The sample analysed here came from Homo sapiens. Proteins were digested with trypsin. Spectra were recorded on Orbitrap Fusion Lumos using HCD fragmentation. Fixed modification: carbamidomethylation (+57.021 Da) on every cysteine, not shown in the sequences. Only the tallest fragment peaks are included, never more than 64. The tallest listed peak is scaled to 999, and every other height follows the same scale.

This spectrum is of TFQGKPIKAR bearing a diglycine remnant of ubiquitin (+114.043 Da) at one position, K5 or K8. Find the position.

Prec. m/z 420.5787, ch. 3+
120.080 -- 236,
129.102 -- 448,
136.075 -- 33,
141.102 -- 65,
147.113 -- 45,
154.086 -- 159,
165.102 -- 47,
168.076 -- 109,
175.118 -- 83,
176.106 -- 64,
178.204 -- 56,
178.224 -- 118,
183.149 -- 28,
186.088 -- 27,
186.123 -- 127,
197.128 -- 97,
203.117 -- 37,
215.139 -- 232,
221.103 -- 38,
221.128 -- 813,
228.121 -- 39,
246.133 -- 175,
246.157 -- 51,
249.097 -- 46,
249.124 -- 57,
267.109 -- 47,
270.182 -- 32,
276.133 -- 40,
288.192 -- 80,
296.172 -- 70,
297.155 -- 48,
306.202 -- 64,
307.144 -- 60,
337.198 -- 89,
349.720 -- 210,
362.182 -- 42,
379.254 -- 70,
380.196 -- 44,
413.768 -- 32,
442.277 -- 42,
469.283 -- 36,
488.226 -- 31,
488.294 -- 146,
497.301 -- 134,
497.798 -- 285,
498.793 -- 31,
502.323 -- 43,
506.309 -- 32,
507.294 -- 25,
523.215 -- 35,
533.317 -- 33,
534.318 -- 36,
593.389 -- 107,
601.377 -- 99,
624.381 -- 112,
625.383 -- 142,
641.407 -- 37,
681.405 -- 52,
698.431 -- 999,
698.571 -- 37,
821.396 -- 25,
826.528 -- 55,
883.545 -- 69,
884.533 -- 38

Putting the modification on K8 matches y5(2+) at 349.720, y3 at 488.294 and y5 at 698.431; putting it on K5 does not. The residue carrying it is K8: TFQGKPIK[GG]AR.

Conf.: 0.99
What each peak is:
175.118	y1
246.157	y2
488.294	y3
601.377	y4
698.431	y5
349.720	y5(2+)
826.528	y6
413.768	y6(2+)
883.545	y7
442.277	y7(2+)
506.309	y8(2+)
249.124	b2
681.405	y5-NH3
497.798	y8-NH3(2+)
498.793	b8-H2O(2+)
221.128	a2
186.088	internal-QG
186.123	internal-GK
276.133	internal-FQ
120.080	immonium F